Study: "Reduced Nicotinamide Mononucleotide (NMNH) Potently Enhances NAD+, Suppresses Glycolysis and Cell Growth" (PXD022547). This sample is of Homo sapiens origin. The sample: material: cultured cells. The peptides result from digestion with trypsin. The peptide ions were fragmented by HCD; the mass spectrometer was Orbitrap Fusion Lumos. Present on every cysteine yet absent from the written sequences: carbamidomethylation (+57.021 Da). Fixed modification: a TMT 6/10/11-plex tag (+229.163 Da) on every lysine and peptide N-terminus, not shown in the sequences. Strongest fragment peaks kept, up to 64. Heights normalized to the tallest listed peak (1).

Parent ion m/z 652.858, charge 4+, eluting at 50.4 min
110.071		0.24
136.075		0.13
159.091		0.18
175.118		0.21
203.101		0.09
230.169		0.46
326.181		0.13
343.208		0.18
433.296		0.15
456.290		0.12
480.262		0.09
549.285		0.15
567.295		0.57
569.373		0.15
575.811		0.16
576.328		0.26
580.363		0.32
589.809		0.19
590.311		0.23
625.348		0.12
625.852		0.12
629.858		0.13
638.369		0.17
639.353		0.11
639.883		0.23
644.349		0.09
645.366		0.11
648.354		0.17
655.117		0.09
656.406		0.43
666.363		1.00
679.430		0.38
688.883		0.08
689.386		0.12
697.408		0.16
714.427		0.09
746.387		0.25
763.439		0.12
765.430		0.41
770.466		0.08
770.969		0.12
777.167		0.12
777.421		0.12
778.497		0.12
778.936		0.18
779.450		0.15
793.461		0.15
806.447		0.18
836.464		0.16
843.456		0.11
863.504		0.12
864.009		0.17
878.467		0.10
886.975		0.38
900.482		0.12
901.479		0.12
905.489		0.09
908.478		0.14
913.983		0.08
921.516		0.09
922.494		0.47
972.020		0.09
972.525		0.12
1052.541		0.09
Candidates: {"SYSVVASEYDKQHSILPAR": "99%"}
Calculated monoisotopic mass: 2607.4062 Da; Organism: Homo sapiens; Precursor neutral mass: 2607.403 Da; Residues whose order the peaks leave open: S1-Y2, D10-K11, P17-A18
What each peak is:
110.071  imm H
136.075  imm Y
175.118  y1+
230.169  whole tag
326.181  y3-NH3+
343.208  y3+
456.290  y4+
480.262  b2+
549.285  b3-H2O+
567.295  b3+
569.373  y5+
638.369  a4+
648.354  y15+++
656.406  y6+
666.363  b4+
688.883  y10-NH3++
689.386  y10-NH3++ M+1
697.408  y10++
765.430  b5+
778.936  y11++
793.461  y7+
836.464  b6+
843.456  y12++
878.467  y13-NH3++
886.975  y13++
905.489  b7-H2O+
908.478  b12++
913.983  y14-NH3++
921.516  y8+
922.494  y14++
972.020  y15++
972.525  y15++ M+1
1052.541  b8+